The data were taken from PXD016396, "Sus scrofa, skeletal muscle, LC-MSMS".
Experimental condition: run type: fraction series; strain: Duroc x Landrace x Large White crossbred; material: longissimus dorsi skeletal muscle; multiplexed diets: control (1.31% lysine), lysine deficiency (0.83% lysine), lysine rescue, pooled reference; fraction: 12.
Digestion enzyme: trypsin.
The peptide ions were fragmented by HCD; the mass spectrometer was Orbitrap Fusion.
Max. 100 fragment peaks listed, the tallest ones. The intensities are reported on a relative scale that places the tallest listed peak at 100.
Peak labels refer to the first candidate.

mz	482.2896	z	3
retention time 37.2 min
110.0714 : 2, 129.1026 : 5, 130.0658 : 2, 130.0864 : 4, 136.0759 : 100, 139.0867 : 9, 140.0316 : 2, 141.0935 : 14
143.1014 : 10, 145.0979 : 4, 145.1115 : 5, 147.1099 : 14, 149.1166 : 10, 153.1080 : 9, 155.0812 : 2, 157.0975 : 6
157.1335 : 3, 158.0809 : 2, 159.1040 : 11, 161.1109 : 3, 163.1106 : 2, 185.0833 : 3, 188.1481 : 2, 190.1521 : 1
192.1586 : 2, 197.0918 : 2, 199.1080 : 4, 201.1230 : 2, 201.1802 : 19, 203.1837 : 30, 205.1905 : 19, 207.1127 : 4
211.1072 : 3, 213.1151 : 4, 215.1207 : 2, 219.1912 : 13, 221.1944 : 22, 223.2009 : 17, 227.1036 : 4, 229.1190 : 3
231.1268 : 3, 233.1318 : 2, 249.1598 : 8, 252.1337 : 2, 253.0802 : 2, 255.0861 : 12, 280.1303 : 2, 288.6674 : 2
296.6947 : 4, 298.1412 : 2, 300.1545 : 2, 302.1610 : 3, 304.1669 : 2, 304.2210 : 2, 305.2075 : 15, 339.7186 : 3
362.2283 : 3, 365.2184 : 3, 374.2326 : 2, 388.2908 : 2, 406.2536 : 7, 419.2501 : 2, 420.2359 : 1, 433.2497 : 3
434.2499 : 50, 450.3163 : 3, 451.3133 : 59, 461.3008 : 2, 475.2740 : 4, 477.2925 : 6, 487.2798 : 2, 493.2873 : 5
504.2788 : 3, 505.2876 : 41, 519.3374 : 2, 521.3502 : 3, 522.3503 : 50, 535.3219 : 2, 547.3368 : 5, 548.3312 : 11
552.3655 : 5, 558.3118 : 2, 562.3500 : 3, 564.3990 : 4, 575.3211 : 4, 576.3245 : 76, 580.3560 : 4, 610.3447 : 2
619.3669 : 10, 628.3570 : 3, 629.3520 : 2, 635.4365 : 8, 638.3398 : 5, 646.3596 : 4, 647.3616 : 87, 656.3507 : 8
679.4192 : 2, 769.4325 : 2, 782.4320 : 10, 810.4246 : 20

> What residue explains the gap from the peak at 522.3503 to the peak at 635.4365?
The interval measures 113.0862 and matches leucine or isoleucine (L/I), residue mass 113.0841.

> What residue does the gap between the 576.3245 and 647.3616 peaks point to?
The gap comes to 71.0371. The residue that fits is alanine (A), residue mass 71.0371.

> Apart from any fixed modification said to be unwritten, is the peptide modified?
Yes. Modification entry: an iTRAQ 8-plex tag on the N-terminus and an iTRAQ 8-plex tag on K8.

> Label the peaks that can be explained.
y1 +K(+304.21): 451.3133
y2 +A: 522.3503
y3 +I: 635.4365
b1 +(+304.21)-E: 434.2499
b2 +A: 505.2876
b3 +A: 576.3245
b4 +A: 647.3616
b5 +Y: 810.4246
b2-H2O: 487.2798
b3-H2O: 558.3118
b4-H2O: 629.3520
a1: 406.2536
a2: 477.2925
a3: 548.3312
a4: 619.3669
a5: 782.4320
imm Y: 136.0759
whole tag: 305.2075

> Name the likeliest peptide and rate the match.
(+304.21)-EAAAYIAK(+304.21)
How sure: almost certain
Next best: nothing close

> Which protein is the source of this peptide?
Myomesin-1 (MYOM1, A0A480KXA1), residues 165 to 172; the same sequence is also encoded elsewhere (other genes: 2).

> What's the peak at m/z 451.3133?
The ion y1 accounts for m/z 451.3133: the last residue (K), charge 1+.

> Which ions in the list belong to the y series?
y1, y2 and y3.

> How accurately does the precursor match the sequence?
The m/z should be 482.2922 in theory, so the error is -5.3 ppm.